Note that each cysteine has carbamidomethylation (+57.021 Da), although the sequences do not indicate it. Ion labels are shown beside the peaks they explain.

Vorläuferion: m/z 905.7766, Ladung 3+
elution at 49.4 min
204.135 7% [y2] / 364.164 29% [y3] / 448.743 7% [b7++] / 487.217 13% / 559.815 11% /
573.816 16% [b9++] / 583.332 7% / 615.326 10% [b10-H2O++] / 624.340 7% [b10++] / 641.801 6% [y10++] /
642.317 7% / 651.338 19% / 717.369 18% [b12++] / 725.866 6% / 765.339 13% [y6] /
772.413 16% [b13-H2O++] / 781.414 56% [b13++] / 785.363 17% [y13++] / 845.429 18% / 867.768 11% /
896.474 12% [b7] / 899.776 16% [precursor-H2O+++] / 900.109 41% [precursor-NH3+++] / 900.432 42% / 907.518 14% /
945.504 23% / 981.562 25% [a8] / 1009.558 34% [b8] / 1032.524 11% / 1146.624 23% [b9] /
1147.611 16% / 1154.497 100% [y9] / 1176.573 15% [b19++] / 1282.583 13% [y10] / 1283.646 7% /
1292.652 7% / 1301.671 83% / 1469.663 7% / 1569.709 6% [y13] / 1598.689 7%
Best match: DLIRHFNIHTGEKPYECLQCGK - strong, 90%
PTMs: only the fixed ones
Elemental formula: C118H183N35O35S2
Monoisotopic mass: 2714.3057 Da
Species: Homo sapiens
Order taken from the database: D1-N7, G11-E12, P14-E16, C17-Q19, G21-K22

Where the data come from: Derived from Homo sapiens. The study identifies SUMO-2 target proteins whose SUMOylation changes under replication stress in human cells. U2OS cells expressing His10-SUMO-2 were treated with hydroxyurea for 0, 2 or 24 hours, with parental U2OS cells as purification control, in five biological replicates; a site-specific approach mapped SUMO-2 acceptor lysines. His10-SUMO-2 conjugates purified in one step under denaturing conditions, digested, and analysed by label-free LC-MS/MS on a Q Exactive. The sample: strain: U2OS; treatment: hydroxyurea; time: 24 h; extract: His10-SUMO-2 conjugate purification (denaturing). Proteolysis was carried out with trypsin. Fragmentation was done with HCD.